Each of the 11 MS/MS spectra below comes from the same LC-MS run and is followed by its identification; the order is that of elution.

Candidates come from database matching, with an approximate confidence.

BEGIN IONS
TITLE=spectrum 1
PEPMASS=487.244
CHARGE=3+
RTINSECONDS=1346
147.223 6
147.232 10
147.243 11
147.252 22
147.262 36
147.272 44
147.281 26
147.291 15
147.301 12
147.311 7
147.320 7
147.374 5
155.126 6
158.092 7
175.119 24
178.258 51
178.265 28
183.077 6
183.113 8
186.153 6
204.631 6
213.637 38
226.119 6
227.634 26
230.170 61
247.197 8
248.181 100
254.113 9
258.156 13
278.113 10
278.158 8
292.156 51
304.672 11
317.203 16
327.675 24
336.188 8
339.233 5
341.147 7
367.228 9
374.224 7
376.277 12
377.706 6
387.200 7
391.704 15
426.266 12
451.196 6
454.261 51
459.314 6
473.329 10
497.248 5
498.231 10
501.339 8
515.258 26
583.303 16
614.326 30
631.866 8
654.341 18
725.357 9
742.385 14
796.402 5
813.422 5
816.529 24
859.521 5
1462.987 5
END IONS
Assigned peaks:
* 158.092 = y1-NH3
* 175.119 = y1
* 227.634 = b2(2+)
* 230.170 = intact tag
* 258.156 = y2-CH4SO
* 292.156 = b3(2+)
* 317.203 = b1
* 327.675 = b4(2+)
* 387.200 = y3-CH4SO
* 391.704 = b5(2+)
* 426.266 = a2
* 451.196 = y3
* 454.261 = b2
* 515.258 = y4-CH4SO
* 583.303 = b3
* 614.326 = y5-CH4SO
* 654.341 = b4
* 742.385 = y6-CH4SO
* 813.422 = y7-CH4SO
First choice: (tmt)-SHEAQVQEM(ox)R - confident
Share of listed intensity explained: 39% | Bond coverage: 7 of 9

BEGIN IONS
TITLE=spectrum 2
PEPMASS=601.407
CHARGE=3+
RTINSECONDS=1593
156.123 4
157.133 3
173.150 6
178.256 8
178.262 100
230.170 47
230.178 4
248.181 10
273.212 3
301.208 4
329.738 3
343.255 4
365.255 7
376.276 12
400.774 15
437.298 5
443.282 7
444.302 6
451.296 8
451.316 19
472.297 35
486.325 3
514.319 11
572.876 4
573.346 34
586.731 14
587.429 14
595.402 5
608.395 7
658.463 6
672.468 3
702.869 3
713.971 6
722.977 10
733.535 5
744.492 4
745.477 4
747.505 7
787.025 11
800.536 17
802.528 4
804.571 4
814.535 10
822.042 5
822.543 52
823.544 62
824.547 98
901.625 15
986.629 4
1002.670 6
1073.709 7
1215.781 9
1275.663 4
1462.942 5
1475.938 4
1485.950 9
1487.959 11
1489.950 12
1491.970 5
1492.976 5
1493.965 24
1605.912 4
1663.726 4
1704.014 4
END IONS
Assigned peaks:
* 230.170 = intact tag
* 329.738 = b2(2+)
* 365.255 = b3(2+)
* 376.276 = y1
* 400.774 = b4(2+)
* 451.296 = b5(2+)
* 451.316 = y4(2+)
* 572.876 = y7(2+)
* 587.429 = b1
* 595.402 = parent-H2O(3+)
* 608.395 = y8(2+)
* 658.463 = b2
* 713.971 = b8(2+)
* 733.535 = y2
* 800.536 = b4
* 804.571 = y3
* 901.625 = y4
* 1002.670 = y5
* 1073.709 = y6
* 1215.781 = y8
First choice: (tmt)-K(tmt)AAATPAK(tmt)K(tmt) - confident
Share of listed intensity explained: 26% | Bond coverage: 8 of 8

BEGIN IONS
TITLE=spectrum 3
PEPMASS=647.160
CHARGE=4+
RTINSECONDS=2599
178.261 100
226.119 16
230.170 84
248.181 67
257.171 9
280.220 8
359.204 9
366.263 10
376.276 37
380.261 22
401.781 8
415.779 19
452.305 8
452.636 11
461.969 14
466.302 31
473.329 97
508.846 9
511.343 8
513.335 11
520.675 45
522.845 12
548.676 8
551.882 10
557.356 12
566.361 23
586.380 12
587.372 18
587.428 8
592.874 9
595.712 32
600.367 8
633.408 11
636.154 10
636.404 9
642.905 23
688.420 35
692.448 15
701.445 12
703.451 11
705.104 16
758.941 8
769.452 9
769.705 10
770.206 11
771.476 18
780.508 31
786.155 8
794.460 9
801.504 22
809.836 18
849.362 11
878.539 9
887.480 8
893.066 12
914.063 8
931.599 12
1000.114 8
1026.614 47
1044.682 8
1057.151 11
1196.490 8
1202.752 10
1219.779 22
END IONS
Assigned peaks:
* 226.119 = int(PQ)
* 230.170 = intact tag
* 376.276 = y1
* 380.261 = b3(2+)
* 415.779 = b4(2+)
* 466.302 = b5(2+)
* 473.329 = y2
* 520.675 = b9(3+)
* 522.845 = b6(2+)
* 557.356 = b7-H2O(2+)
* 566.361 = b7(2+)
* 587.372 = y3
* 587.428 = b1
* 592.874 = b8-H2O(2+)
* 595.712 = b11(3+)
* 633.408 = b12(3+)
* 642.905 = parent-NH3(4+)
* 688.420 = y4
* 705.104 = b14(3+)
* 771.476 = y10(2+)
* 780.508 = b9(2+)
* 801.504 = y5
* 878.539 = y12(2+)
* 893.066 = b11(2+)
* 914.063 = y13(2+)
* 931.599 = b5
* 1026.614 = y7
* 1044.682 = b6
* 1057.151 = b14(2+)
* 1202.752 = b8
First choice: (tmt)-K(tmt)ATATISAK(tmt)PQITNPK(tmt) - confident
Share of listed intensity explained: 60% | Bond coverage: 13 of 15

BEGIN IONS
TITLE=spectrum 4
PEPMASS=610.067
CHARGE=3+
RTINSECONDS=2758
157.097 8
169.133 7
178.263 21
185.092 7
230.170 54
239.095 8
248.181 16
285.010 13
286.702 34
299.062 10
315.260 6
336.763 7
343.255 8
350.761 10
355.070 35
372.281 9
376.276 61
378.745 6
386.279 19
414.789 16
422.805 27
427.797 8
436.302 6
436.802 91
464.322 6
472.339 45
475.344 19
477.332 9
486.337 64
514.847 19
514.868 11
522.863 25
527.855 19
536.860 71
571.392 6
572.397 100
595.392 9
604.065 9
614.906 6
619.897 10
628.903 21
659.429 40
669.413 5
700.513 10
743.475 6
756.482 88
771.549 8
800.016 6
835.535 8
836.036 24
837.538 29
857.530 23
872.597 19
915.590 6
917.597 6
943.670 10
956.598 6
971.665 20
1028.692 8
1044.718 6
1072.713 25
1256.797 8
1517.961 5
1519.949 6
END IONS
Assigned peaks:
* 157.097 = int(PS-CO)
* 185.092 = int(PS)
* 230.170 = intact tag
* 286.702 = y3(2+)
* 315.260 = a1
* 343.255 = b1
* 350.761 = b2(2+)
* 376.276 = y1
* 378.745 = y5(2+)
* 386.279 = b3(2+)
* 427.797 = b4-H2O(2+)
* 436.802 = b4(2+)
* 475.344 = y2
* 477.332 = b5-H2O(2+)
* 486.337 = b5(2+)
* 527.855 = b6-H2O(2+)
* 536.860 = b6(2+)
* 572.397 = y3
* 604.065 = parent-H2O(3+)
* 619.897 = b8-H2O(2+)
* 628.903 = b8(2+)
* 659.429 = y4
* 700.513 = b2
* 743.475 = y10(2+)
* 756.482 = y5
* 771.549 = b3
* 857.530 = y6
* 872.597 = b4
* 943.670 = a5
* 956.598 = y7
* 971.665 = b5
* 1044.718 = a6
* 1072.713 = b6
* 1256.797 = b8
First choice: (tmt)-LK(tmt)ATVTPSPVK(tmt) - confident
Share of listed intensity explained: 69% | Bond coverage: 10 of 10

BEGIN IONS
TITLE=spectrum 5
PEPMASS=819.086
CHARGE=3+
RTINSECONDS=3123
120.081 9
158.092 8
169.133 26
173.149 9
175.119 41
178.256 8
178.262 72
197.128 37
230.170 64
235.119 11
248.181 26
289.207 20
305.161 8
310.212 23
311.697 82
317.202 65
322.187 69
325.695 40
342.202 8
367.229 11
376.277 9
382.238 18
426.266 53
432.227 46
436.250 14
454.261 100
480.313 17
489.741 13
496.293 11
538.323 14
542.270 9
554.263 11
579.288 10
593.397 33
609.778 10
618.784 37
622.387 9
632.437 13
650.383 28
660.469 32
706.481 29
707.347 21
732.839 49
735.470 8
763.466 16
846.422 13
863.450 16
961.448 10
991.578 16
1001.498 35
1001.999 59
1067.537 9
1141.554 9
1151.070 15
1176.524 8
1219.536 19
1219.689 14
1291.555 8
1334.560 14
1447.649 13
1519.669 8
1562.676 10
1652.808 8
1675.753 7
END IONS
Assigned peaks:
* 120.081 = Imm-F
* 158.092 = y1-NH3
* 169.133 = int(PV-CO)
* 175.119 = y1
* 197.128 = int(PV)
* 230.170 = intact tag
* 235.119 = int(HP)
* 289.207 = a1
* 305.161 = y2-NH3
* 310.212 = int(PVI)
* 317.202 = b1
* 322.187 = y2
* 325.695 = b4(2+)
* 342.202 = int(IID)
* 382.238 = b5(2+)
* 426.266 = a2
* 432.227 = y6(2+)
* 436.250 = b2-H2O
* 454.261 = b2
* 489.741 = y7(2+)
* 496.293 = b7(2+)
* 538.323 = int(PVIID)
* 542.270 = int(RQQE)
* 554.263 = y8(2+)
* 579.288 = y4
* 609.778 = y9-H2O(2+)
* 618.784 = y9(2+)
* 622.387 = a4
* 650.383 = b4
* 707.347 = y5
* 732.839 = y11(2+)
* 735.470 = a5
* 763.466 = b5
* 846.422 = y6-NH3
* 863.450 = y6
* 961.448 = y7-NH3
* 991.578 = b7
* 1001.498 = y16(2+)
* 1001.999 = y16(2+) M+1
* 1067.537 = b16(2+)
* 1219.536 = y9-NH3
* 1219.689 = b9
* 1334.560 = y10-NH3
* 1447.649 = y11-NH3
* 1562.676 = y12-NH3
* 1675.753 = y13-NH3
First choice: (tmt)-SHPVIIDLDEEDRQQEFR - confident
Share of listed intensity explained: 74% | Bond coverage: 13 of 17

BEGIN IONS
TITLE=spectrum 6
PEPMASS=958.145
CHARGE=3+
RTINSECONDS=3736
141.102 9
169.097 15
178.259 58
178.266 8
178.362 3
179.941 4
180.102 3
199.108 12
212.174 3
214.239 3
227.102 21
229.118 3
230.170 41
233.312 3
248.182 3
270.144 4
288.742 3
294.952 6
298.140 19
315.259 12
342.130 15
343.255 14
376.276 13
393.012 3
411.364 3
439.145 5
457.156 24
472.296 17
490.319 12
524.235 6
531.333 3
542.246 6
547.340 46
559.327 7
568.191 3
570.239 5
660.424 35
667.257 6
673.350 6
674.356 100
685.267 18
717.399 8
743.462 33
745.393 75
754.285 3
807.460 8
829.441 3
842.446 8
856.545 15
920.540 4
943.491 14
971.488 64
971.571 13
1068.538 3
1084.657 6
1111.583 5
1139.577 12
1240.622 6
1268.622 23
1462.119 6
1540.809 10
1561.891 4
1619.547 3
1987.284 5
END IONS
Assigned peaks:
* 141.102 = int(AP-CO)
* 169.097 = int(AP)
* 199.108 = int(PE-CO)
* 227.102 = int(PE)
* 229.118 = int(DL)
* 230.170 = intact tag
* 298.140 = int(APE)
* 315.259 = a1
* 342.130 = int(PED)
* 343.255 = b1
* 376.276 = y1
* 457.156 = int(PEDD)
* 472.296 = b2
* 490.319 = y2
* 524.235 = int(PEPAE)
* 531.333 = a3
* 547.340 = y3
* 559.327 = b3
* 570.239 = int(PEDDL)
* 660.424 = y4
* 674.356 = b4
* 685.267 = int(PEDDLD)
* 717.399 = a5
* 743.462 = y5-CH4SO
* 745.393 = b5
* 807.460 = y5
* 842.446 = b6
* 856.545 = y6-CH4SO
* 920.540 = y6
* 943.491 = a7
* 971.488 = b7
* 971.571 = y7-CH4SO
* 1068.538 = b8
* 1084.657 = y8-CH4SO
* 1111.583 = a9
* 1139.577 = b9
* 1240.622 = a10
* 1268.622 = b10
* 1540.809 = y12-CH4SO
First choice: (tmt)-IESDAPEPAEPEDDLDIM(ox)LGNK(tmt) - confident
Share of listed intensity explained: 83% | Bond coverage: 16 of 21

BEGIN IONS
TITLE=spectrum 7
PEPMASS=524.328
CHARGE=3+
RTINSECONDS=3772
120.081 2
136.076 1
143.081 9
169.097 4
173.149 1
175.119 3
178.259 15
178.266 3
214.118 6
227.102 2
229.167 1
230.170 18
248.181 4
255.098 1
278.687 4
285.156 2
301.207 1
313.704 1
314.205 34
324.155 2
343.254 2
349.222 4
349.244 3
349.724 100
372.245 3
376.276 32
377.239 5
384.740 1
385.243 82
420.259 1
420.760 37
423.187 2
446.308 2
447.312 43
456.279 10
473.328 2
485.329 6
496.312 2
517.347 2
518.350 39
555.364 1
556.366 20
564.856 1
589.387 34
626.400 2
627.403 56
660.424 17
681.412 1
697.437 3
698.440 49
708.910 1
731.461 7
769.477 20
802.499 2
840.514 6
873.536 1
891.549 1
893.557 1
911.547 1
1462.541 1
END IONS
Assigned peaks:
* 143.081 = int(AA)
* 214.118 = int(AAA)
* 230.170 = intact tag
* 285.156 = int(AAAA)
* 301.207 = b1
* 372.245 = b2
* 376.276 = y1
* 447.312 = y2
* 485.329 = b3
* 518.350 = y3
* 556.366 = b4
* 589.387 = y4
* 627.403 = b5
* 660.424 = y5
* 698.440 = b6
* 731.461 = y6
* 769.477 = b7
* 802.499 = y7
* 840.514 = b8
* 873.536 = y8
* 911.547 = b9
First choice: (tmt)-AAIAAAAAAAAAAK(tmt) - confident
Share of listed intensity explained: 52% | Bond coverage: 13 of 13

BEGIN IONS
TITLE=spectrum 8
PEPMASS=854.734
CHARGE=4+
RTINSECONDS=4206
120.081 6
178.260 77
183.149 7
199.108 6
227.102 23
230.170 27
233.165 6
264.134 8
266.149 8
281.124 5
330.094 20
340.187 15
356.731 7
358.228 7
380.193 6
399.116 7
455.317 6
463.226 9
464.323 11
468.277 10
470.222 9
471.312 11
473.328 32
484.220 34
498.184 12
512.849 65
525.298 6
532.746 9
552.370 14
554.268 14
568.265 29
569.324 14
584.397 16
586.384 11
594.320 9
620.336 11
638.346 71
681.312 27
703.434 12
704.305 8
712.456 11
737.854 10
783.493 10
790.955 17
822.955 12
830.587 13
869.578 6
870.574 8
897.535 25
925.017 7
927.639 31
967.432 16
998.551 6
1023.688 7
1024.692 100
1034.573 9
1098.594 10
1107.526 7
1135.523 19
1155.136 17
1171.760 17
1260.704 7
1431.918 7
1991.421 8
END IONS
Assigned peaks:
* 120.081 = Imm-F
* 230.170 = intact tag
* 358.228 = b1
* 463.226 = y4
* 471.312 = b2
* 584.397 = b3
* 712.456 = b4
* 783.493 = b5
* 897.535 = b6
* 925.017 = y13(2+)
* 998.551 = y14(2+)
* 1098.594 = y16(2+)
* 1155.136 = y17(2+)
First choice: (tmt)-QLLQANPILEAFGNAK(tmt)TVK(tmt)NDNSSR - fairly confident
Share of listed intensity explained: 15% | Bond coverage: 11 of 24

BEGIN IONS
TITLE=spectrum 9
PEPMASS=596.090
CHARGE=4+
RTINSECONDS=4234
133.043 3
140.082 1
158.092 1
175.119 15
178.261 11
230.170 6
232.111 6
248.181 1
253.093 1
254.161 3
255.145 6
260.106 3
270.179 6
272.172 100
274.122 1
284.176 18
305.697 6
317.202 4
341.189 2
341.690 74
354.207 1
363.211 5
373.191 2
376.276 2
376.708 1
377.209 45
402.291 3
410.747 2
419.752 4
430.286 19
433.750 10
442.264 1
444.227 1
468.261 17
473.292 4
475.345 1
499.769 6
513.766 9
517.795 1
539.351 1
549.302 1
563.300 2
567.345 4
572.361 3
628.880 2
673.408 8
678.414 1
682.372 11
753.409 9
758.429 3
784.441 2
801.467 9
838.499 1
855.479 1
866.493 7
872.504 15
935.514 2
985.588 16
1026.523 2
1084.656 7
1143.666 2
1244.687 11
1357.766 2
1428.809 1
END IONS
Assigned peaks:
* 133.043 = Imm-C(cam)
* 158.092 = y1-NH3
* 175.119 = y1
* 230.170 = intact tag
* 232.111 = int(C(cam)V-CO)
* 253.093 = int(HD)
* 254.161 = y2-H2O
* 255.145 = y2-NH3
* 260.106 = int(C(cam)V)
* 272.172 = y2
* 274.122 = int(LC(cam))
* 284.176 = b3(2+)
* 317.202 = b1
* 341.690 = b4(2+)
* 373.191 = int(LC(cam)V)
* 377.209 = b5(2+)
* 402.291 = a2
* 430.286 = b2
* 433.750 = b6(2+)
* 444.227 = int(ALC(cam)V)
* 473.292 = int(K(tmt)D)
* 513.766 = b7(2+)
* 539.351 = a3
* 563.300 = b8(2+)
* 567.345 = b3
* 572.361 = int(VK(tmt)D)
* 628.880 = y9(2+)
* 673.408 = int(TVK(tmt)D)
* 678.414 = y10(2+)
* 682.372 = b4
* 753.409 = b5
* 758.429 = y11(2+)
* 838.499 = a6
* 866.493 = b6
* 1026.523 = b7
* 1143.666 = y8
First choice: (tmt)-SLHDALC(cam)VLAQTVK(tmt)DPR - confident
Share of listed intensity explained: 74% | Bond coverage: 11 of 16

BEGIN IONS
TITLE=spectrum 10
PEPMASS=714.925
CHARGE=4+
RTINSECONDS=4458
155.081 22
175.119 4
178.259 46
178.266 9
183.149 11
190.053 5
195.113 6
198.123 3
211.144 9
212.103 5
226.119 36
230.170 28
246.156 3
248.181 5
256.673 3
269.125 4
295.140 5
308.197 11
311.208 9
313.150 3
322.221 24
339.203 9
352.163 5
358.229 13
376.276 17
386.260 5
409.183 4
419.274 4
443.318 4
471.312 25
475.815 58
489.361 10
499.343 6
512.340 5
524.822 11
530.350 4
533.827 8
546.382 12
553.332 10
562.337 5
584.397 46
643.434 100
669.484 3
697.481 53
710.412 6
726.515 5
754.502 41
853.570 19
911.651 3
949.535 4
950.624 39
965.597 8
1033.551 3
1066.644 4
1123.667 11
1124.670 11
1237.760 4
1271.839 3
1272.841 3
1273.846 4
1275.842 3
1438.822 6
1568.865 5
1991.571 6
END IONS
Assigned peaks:
* 155.081 = int(GP)
* 183.149 = int(LP-CO)
* 195.113 = int(PP)
* 211.144 = int(LP)
* 212.103 = int(PN)
* 226.119 = int(PGA)
* 230.170 = intact tag
* 269.125 = int(GPN)
* 295.140 = int(PNT-H2O)
* 308.197 = int(LPP)
* 313.150 = int(PNT)
* 322.221 = y4(2+)
* 339.203 = int(PGAL)
* 358.229 = b1
* 443.318 = a2
* 471.312 = b2
* 475.815 = y7(2+)
* 489.361 = y2
* 512.340 = int(PGK(tmt))
* 546.382 = y3
* 584.397 = b3
* 643.434 = y4
* 669.484 = a4
* 697.481 = b4
* 754.502 = b5
* 853.570 = y6
* 950.624 = y7
* 965.597 = b7
* 1066.644 = b8
* 1123.667 = b9
* 1124.670 = b9 M+1
* 1568.865 = b14
First choice: (tmt)-QILLGPNTGLSGGMPGALPPLPGK(tmt)I - confident
Share of listed intensity explained: 75% | Bond coverage: 14 of 24

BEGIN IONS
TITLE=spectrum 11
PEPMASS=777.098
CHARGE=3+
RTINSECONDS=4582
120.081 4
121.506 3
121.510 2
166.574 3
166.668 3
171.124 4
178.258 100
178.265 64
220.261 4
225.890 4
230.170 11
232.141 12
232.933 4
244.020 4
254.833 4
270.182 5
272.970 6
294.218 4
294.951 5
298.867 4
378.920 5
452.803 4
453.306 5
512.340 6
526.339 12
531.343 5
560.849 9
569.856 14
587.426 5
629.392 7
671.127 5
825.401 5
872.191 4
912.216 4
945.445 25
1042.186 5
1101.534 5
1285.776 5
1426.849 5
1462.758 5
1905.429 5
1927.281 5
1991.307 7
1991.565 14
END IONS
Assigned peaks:
* 120.081 = Imm-F
* 230.170 = intact tag
* 232.141 = y2
* 294.218 = b1(2+)
* 452.803 = b4(2+)
* 526.339 = b5(2+)
* 560.849 = b6-H2O(2+)
* 569.856 = b6(2+)
* 587.426 = b1
* 945.445 = y8
* 1285.776 = b7
First choice: (tmt)-K(tmt)LFGFSFVPLMQEDGR - fairly confident
Share of listed intensity explained: 25% | Bond coverage: 7 of 15

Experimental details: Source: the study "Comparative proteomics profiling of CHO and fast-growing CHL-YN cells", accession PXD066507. Biological source: Cricetulus griseus. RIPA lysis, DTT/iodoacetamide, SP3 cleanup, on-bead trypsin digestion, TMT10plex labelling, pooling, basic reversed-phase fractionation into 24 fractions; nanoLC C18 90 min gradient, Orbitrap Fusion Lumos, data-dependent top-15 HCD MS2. The sample: tmt channels: CHO-K1-IgG cells, CHL-YN-IgG cells, lung tissue (triplicates); fraction: 23. The enzyme used for digestion was trypsin. Which instrument and fragmentation? Orbitrap Fusion Lumos and HCD.